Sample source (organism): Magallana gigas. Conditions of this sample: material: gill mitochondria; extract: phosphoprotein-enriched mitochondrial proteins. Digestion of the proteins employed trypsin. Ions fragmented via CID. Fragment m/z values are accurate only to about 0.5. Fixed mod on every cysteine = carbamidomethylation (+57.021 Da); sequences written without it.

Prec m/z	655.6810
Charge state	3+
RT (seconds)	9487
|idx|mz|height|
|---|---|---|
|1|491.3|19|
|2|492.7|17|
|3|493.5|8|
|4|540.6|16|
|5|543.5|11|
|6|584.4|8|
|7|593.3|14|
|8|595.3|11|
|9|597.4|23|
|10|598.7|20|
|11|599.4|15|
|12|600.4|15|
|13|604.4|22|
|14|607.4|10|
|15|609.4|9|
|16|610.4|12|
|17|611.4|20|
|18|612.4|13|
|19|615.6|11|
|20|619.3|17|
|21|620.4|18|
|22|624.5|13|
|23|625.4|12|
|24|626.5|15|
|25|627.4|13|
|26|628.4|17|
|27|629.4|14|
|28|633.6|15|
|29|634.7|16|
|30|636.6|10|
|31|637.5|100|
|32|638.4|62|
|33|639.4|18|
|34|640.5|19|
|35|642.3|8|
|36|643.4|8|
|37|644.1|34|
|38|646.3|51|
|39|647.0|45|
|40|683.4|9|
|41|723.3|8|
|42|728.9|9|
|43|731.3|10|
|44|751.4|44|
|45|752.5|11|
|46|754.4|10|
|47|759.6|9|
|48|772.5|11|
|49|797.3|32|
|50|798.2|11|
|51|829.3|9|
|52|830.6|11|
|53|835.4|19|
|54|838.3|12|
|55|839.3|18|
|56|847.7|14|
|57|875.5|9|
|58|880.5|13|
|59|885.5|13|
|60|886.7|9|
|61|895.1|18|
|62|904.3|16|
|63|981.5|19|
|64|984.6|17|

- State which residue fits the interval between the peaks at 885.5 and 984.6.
  Difference 99.1, in line with valine (V) (residue mass 99.1).

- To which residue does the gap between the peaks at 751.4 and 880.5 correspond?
  The residue matching the gap of 129.1 is glutamate (E), residue mass 129.0.

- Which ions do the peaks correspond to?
  b11(2+) (543.5) | y10(2+) (597.4) | b6 (600.4) | y5 (604.4) | y12(2+) or b7-18 (683.4) | y6 (751.4) | y6+i (752.5) | b8 (772.5) | y15(2+) (847.7) | y7 (880.5) | b9 (885.5) | y16(2+) (904.3) | y8 (981.5) | b10 (984.6)

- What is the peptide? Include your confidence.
  SALSQITALVTEFNDSIR, 99%

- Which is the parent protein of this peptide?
  FERM, RhoGEF and pleckstrin domain-containing protein 2 (A0A8W8IER1), residues 373 to 390; the same sequence is also encoded elsewhere (other genes: 1).